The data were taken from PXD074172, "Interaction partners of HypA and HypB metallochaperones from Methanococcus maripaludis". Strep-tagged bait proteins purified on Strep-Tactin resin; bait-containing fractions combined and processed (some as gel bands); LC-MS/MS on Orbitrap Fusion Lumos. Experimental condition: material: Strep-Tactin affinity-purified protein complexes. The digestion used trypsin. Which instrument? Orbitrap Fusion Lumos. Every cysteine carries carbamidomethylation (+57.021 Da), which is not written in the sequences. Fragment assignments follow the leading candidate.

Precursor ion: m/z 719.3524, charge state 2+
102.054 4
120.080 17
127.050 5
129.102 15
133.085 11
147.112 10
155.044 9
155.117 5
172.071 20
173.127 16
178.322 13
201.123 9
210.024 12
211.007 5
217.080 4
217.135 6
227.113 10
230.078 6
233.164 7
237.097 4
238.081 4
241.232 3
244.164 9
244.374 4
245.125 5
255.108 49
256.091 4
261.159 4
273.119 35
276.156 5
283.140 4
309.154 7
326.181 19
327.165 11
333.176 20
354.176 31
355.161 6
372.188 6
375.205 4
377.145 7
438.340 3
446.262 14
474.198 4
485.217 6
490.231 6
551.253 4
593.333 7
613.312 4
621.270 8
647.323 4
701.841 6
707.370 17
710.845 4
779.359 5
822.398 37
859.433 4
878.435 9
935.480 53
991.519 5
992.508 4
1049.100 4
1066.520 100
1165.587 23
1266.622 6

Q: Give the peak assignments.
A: [(147.112, "y1 +K"), (276.156, "y2 +E"), (333.176, "y3 +G"), (446.262, "y4 +L"), (593.333, "y5 +F"), (707.370, "y6 +N"), (822.398, "y7 +D"), (935.480, "y8 +I"), (1066.520, "y9 +M"), (1165.587, "y10 +V"), (1266.622, "y11 +T"), (172.071, "b2 +GN"), (273.119, "b3 +T"), (372.188, "b4 +V"), (129.102, "y1-H2O"), (155.044, "b2-NH3"), (255.108, "b3-H2O"), (256.091, "b3-NH3"), (354.176, "b4-H2O"), (355.161, "b4-NH3"), (485.217, "b5-H2O"), (245.125, "a3"), (710.845, "parent-NH3++"), (173.127, "internal-TV-CO"), (201.123, "internal-TV"), (230.078, "internal-DN"), (233.164, "internal-FL-CO"), (261.159, "internal-FL"), (377.145, "internal-DNF"), (474.198, "internal-MIDN"), (490.231, "internal-IDNF"), (102.054, "imm(E)"), (120.080, "imm(F)")]

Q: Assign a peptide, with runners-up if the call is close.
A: GNTVMIDNFLGEK
Estimated probability: 99%
Not ruled out: -

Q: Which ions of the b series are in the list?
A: b2, b3 and b4.